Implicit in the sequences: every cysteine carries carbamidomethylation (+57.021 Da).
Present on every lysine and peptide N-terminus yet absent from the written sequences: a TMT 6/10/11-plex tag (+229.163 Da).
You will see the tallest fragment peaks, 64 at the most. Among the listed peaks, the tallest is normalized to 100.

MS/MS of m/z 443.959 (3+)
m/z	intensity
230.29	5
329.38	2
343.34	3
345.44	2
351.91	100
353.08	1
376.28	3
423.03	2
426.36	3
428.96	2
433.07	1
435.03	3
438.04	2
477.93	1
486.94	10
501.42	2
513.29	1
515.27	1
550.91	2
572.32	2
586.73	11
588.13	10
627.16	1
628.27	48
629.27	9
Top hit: VLADLGRK, probability 0.95
Modifications: only the fixed ones; Chemical formula: C54[13C]8H110N14[15N]2O15; Theoretical neutral mass: 1328.8546 Da; Matched intensity: 73%; Backbone bonds with an ion: 3 of 7; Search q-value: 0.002; Measured neutral mass: 1328.855 Da
Fragment assignments:
351.91  y4^2
376.28  y1
438.04  parent-18^3
501.42  y7^2
572.32  y3-17
628.27  b4
629.27  b4 M+1

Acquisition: Taxon: Mus musculus. The proteins underwent trypsin digestion. Precursors were fragmented using CID. Low-resolution MS/MS; allow 0.5 m/z on fragment masses.